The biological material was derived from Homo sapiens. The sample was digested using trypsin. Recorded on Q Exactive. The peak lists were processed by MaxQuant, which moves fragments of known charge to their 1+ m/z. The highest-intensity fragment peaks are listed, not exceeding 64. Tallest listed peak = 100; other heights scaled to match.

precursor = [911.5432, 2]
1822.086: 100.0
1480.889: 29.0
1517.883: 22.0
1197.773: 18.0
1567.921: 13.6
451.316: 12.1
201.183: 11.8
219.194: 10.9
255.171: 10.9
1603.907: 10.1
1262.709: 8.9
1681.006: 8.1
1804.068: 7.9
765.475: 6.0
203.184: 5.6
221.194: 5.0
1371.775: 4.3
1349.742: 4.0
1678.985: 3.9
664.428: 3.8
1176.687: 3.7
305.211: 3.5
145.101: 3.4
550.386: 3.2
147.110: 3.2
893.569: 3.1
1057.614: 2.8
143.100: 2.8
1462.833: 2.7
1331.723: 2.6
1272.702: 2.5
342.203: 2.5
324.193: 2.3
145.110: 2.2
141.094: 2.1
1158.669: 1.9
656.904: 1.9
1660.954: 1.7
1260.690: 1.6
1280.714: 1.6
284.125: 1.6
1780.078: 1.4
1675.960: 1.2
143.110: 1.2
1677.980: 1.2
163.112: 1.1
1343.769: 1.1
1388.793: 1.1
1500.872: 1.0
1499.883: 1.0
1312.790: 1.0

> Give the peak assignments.
255.171 (b2); 284.125 (internal PAD); 305.211 (cleaved tag); 324.193 (b3-H2O); 342.203 (b3); 451.316 (y1); 550.386 (y2); 656.904 (y6++); 664.428 (y3); 765.475 (y4); 1057.614 (b7); 1158.669 (b8); 1197.773 (y5); 1272.702 (b9); 1312.790 (y6); 1371.775 (b10); 1480.889 (y8); 1567.921 (y9); 1681.006 (y10); 1822.086 (precursor)

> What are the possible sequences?
(ac)-VLSPADK(itraq8)TNVK(itraq8)
P(correct): 0.99

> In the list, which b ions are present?
b2, b3, b7, b8, b9 and b10.

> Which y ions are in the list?
y1, y2, y3, y4, y5, y6, y8, y9 and y10.

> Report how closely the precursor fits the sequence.
Compared with the calculated m/z (911.5483), the error amounts to -5.6 ppm.

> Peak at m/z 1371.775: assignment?
The annotation at m/z 1371.775 is b10, which stands for the first 10 residues (VLSPADKTNV), charge 1+.